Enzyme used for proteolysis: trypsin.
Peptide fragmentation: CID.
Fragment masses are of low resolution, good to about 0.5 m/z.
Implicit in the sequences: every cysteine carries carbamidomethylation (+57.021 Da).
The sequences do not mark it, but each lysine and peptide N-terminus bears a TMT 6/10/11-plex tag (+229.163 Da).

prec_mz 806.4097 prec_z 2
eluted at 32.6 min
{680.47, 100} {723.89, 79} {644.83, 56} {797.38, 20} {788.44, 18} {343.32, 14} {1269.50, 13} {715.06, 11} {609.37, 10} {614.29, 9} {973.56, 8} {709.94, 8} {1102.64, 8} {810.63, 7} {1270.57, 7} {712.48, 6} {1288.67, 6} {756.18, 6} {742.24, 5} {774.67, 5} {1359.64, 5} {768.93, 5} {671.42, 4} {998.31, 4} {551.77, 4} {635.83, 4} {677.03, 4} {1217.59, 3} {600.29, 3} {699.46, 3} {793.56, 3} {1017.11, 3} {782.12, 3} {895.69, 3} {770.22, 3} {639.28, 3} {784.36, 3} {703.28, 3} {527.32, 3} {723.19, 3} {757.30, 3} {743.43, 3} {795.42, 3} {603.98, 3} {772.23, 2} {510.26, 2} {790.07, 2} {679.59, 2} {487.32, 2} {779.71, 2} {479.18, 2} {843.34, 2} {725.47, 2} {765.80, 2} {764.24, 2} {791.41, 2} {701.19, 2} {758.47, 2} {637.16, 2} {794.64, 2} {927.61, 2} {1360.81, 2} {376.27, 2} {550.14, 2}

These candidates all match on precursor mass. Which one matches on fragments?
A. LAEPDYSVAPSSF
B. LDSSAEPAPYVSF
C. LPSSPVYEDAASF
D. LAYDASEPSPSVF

Final answer: C, LPSSPVYEDAASF.

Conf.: 99%
Interpreted peaks:
ion	m/z
b1	343.32
y5	510.26
b3	527.32
b4	614.29
y6	639.28
y7-H2O	784.36
precursor-H2O^2	797.38
b6	810.63
b7	973.56
y9	998.31
b8	1102.64
b9	1217.59
y12	1269.50
b10	1288.67
b11	1359.64
b11+i	1360.81